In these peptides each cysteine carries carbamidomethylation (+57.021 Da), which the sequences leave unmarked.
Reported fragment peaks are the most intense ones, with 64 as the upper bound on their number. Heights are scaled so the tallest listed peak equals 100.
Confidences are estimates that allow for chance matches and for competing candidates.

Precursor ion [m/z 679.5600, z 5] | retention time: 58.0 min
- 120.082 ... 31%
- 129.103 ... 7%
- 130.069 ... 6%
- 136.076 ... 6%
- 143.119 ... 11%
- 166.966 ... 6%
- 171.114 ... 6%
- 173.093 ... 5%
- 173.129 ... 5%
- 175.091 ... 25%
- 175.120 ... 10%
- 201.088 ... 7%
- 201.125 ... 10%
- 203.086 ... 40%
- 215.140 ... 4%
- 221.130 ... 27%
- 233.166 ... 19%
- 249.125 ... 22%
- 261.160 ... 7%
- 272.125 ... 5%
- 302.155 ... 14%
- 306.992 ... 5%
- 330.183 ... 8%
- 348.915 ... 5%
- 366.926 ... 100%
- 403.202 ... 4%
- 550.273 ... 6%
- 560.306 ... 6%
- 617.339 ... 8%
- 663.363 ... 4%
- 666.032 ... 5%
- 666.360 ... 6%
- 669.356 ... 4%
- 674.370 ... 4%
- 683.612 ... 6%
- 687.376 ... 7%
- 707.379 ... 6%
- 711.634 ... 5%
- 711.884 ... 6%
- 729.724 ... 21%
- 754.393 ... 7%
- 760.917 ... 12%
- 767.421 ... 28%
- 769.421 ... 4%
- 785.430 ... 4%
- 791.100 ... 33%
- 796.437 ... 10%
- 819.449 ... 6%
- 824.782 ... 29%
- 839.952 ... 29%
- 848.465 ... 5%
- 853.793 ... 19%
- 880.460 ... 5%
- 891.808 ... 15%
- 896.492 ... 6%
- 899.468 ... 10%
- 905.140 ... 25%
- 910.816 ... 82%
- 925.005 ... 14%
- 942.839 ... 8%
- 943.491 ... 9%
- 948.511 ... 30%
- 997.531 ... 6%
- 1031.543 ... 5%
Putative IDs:
1. MAVTFIGNSTAIQELFKRISEQFTAMFRR at M+1 | fair
Neutral mass: 3392.764 Da (M+1 peak)
Fragment annotation: 175.12 -> y1 | 729.72 -> y17+++ | 767.42 -> y18+++ | 791.10 -> y19+++ | 824.78 -> y20+++ | 853.79 -> y21+++ | 891.81 -> y22+++ | 910.82 -> y23+++ | 948.51 -> y24+++ | 997.53 -> y25+++ | 203.09 -> b2 | 302.16 -> b3 | 403.20 -> b4 | 550.27 -> b5 | 663.36 -> b6 | 905.14 -> b24+++ | 175.09 -> a2 | 143.12 -> internal-AV-CO | 171.11 -> internal-AV | 173.09 -> internal-TA | 173.13 -> internal-VT-CO | 201.13 -> internal-VT | 221.13 -> internal-TF-CO | 233.17 -> internal-FI-CO | 249.13 -> internal-TF | 261.16 -> internal-FI | 120.08 -> imm(F)

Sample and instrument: The biological source of the sample is Homo sapiens. For digestion, trypsin was used. Acquired with HCD fragmentation.